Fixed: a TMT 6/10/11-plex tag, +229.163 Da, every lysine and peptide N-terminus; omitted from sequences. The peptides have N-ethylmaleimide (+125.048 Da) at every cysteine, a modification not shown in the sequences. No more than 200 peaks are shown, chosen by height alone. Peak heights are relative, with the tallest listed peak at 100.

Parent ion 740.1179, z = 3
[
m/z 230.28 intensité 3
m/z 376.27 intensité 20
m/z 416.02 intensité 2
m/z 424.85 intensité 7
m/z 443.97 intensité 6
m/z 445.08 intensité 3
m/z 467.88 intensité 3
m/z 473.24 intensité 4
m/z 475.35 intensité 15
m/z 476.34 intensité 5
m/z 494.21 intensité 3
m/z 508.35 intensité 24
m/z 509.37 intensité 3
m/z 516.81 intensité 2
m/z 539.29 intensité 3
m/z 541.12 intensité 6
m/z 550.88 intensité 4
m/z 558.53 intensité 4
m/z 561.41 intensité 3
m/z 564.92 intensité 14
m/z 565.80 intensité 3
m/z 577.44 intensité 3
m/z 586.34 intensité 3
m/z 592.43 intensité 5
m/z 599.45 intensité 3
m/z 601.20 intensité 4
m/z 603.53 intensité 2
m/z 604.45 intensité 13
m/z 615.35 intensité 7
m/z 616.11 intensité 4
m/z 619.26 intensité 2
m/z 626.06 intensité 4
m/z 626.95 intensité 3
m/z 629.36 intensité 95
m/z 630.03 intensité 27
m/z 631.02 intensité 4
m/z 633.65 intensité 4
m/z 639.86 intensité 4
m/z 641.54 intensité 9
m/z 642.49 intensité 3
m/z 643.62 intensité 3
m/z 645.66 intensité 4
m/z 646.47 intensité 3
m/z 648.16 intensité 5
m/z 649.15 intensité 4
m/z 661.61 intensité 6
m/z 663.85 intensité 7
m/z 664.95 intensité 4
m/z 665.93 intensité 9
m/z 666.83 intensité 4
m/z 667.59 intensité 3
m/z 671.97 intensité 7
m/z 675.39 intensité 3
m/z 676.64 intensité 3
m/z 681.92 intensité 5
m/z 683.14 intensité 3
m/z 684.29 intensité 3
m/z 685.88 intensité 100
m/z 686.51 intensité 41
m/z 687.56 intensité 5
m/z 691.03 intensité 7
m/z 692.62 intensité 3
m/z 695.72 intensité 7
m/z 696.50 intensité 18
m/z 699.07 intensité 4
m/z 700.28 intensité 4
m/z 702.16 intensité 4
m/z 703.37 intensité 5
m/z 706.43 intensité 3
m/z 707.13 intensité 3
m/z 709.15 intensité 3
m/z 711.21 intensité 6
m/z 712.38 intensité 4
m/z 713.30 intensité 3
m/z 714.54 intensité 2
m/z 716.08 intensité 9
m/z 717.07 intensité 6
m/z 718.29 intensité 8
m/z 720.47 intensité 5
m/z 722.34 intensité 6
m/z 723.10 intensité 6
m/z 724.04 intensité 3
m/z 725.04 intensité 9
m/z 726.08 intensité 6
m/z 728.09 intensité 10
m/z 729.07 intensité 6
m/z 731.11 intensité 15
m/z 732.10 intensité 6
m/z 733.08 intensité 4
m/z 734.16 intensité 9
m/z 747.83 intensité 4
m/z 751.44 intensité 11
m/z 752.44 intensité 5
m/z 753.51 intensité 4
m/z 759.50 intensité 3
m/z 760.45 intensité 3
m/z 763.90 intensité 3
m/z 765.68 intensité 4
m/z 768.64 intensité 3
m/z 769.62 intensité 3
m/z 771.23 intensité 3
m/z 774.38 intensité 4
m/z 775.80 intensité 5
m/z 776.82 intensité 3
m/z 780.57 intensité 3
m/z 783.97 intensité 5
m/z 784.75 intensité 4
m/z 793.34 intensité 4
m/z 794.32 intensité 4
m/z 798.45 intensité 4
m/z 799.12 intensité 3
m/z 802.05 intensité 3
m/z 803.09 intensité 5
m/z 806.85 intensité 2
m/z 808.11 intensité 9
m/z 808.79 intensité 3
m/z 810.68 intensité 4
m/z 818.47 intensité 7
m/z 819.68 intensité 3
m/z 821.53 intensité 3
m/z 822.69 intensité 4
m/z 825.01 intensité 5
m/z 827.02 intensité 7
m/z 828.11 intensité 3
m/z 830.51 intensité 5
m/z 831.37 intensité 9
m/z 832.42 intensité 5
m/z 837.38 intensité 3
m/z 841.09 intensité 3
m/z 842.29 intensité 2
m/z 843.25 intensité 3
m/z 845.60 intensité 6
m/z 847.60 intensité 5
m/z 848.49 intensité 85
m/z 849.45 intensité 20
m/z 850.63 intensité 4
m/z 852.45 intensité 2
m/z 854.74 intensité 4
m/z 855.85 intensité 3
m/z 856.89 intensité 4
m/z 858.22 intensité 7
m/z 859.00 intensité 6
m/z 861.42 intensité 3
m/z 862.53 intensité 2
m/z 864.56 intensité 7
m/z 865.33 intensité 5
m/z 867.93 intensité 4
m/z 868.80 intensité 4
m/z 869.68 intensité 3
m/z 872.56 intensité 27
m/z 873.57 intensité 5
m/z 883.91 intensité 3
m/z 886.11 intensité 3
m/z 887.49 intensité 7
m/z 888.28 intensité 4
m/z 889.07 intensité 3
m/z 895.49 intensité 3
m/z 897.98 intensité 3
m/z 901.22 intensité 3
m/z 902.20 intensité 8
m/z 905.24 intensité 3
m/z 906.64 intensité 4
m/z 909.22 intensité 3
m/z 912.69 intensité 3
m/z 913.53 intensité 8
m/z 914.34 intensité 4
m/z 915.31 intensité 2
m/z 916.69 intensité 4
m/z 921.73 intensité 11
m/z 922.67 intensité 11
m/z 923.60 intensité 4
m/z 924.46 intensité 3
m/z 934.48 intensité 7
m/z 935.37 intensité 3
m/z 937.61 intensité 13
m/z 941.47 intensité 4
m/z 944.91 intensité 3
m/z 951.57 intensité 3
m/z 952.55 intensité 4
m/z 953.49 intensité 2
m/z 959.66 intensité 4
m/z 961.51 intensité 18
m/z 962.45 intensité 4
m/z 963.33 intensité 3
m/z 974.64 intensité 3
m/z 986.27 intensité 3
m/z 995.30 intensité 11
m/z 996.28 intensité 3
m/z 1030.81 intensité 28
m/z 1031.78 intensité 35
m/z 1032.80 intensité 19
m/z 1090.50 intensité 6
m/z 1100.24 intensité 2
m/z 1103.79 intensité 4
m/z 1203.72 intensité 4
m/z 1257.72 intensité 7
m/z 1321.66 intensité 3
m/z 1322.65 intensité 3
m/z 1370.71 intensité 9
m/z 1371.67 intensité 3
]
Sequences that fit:
* DALKELELPFEVK | 99%
Modified residues: only the fixed ones; Calculated monoisotopic mass: 2217.3229 Da; Share of listed intensity explained: 36%; Bonds covered: 9 of 12; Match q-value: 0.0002; Observed mass: 2217.332 Da
Peak labels: 376.27 y1+, 475.35 y2+, 604.45 y3+, 751.44 y4+, 848.49 y5+, 961.51 y6+, 1203.72 y8+, 937.61 y12++, 508.35 b5++, 564.92 b6++, 1257.72 b7+, 629.36 b7++, 1370.71 b8+, 685.88 b8++, 808.11 b10++, 872.56 b11++, 913.53 b12-NH3++ or b12-H2O++, 476.34 y2+ iso1, 752.44 y4+ iso1, 849.45 y5+ iso1, 962.45 y6+ iso1, 1371.67 b8+ iso1

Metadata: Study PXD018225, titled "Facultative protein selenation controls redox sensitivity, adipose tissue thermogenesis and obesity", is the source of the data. The sample material stems from Mus musculus. Protease: trypsin. Fragmentation was carried out by CID, with LTQ Orbitrap Velos as the instrument. Fragment m/z values are accurate only to about 0.5.